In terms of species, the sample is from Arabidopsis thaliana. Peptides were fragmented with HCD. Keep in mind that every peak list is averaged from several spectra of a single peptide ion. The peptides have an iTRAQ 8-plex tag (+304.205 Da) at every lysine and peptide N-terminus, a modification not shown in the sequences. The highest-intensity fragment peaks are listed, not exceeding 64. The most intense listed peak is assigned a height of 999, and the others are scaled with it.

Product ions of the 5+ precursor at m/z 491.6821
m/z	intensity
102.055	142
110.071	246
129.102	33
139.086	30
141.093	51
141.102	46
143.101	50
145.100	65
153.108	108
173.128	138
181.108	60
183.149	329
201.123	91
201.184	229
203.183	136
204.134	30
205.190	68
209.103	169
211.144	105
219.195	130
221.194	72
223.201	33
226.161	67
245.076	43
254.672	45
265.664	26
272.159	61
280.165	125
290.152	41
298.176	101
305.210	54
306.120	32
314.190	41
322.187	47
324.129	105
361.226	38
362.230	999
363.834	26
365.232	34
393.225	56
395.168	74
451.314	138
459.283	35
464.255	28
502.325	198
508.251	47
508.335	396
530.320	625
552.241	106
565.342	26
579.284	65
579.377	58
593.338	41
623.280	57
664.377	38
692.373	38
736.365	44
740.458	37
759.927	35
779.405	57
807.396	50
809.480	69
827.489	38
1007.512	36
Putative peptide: GPAPLSLALAHADIDEAGK, very strong
Matched intensity: 71%
Protein: Cytochrome b6-f complex iron-sulfur subunit, chloroplastic (petC, Q9ZR03)
Taxon: Arabidopsis thaliana
Order taken from the database: P4-L5, L7-D13, I14-E16
Fragment ions:
102.055	142	imm. E
110.071	246	imm. H
129.102	33	?
139.086	30	?
141.093	51	?
141.102	46	?
143.101	50	?
145.100	65	?
153.108	108	?
173.128	138	internal-LS-CO
181.108	60	internal-AH-CO
183.149	329	internal-PL-CO
201.123	91	internal-LS
201.184	229	?
203.183	136	?
204.134	30	?
205.190	68	?
209.103	169	internal-AH
211.144	105	internal-PL
219.195	130	?
221.194	72	?
223.201	33	?
226.161	67	y1(2+)
245.076	43	internal-DE
254.672	45	y2(2+)
265.664	26	?
272.159	61	internal-SLA
280.165	125	internal-PLS-H2O
290.152	41	?
298.176	101	internal-PLS
305.210	54	intact tag
306.120	32	?
314.190	41	?
322.187	47	internal-LAH
324.129	105	internal-HAD
361.226	38	?
362.230	999	b1
363.834	26	?
365.232	34	?
393.225	56	internal-ALAH
395.168	74	internal-AHAD
451.314	138	y1
459.283	35	b2
464.255	28	?
502.325	198	a3
508.251	47	?
508.335	396	y2
530.320	625	b3
552.241	106	?
565.342	26	?
579.284	65	?
579.377	58	y3
593.338	41	?
623.280	57	?
664.377	38	?
692.373	38	?
736.365	44	?
740.458	37	b5
759.927	35	b13(2+)
779.405	57	?
807.396	50	?
809.480	69	b6-H2O
827.489	38	b6
1007.512	36	?